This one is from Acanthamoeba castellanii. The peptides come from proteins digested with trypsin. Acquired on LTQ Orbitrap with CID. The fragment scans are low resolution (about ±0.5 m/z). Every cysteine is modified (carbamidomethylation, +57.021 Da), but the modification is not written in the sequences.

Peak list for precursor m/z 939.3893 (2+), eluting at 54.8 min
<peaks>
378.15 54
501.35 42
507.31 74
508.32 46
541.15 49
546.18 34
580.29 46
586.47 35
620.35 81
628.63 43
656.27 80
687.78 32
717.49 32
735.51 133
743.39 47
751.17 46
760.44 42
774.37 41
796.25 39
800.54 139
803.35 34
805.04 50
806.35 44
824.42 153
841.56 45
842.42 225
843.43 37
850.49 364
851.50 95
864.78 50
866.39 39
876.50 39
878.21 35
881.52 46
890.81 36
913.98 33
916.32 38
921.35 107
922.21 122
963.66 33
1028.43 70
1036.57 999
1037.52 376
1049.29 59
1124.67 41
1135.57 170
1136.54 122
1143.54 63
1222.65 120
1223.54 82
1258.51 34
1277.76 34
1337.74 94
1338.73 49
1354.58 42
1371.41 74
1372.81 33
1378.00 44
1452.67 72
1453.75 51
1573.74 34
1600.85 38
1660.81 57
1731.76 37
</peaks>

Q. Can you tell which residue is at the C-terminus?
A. K (lysine).

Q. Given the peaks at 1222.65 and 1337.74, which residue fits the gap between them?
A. The difference is 115.09, which corresponds to aspartate (D), residue mass 115.03.

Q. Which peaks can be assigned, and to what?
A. y5 (507.31); b4 (541.15); y6 (620.35); b5 (656.27); y7-H2O (717.49); y7 (735.51); b6 (743.39); y14++ (800.54); b7-H2O (824.42); b7 (842.42); b7 M+1 (843.43); y8 (850.49); y8 M+1 (851.50); b8 (1028.43); y9 (1036.57); y9 M+1 (1037.52); y10 (1135.57); y10 M+1 (1136.54); b9 (1143.54); y11 (1222.65); y11 M+1 (1223.54); b10 (1258.51); y12 (1337.74); y12 M+1 (1338.73); y13 (1452.67); y13 M+1 (1453.75); b13 (1573.74); b14 (1660.81); b15 (1731.76)

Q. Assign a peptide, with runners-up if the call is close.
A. YDFDDSVWDDISDSAK, probability 0.99

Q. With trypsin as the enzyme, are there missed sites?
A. Missed sites: 0.

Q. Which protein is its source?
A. Myosin-light-chain kinase (ACA1_139040, L8GML0), residues 5 to 20.

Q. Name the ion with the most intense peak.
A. It is y9 at m/z 1036.57: the last 9 residues (WDDISDSAK), charge 1+.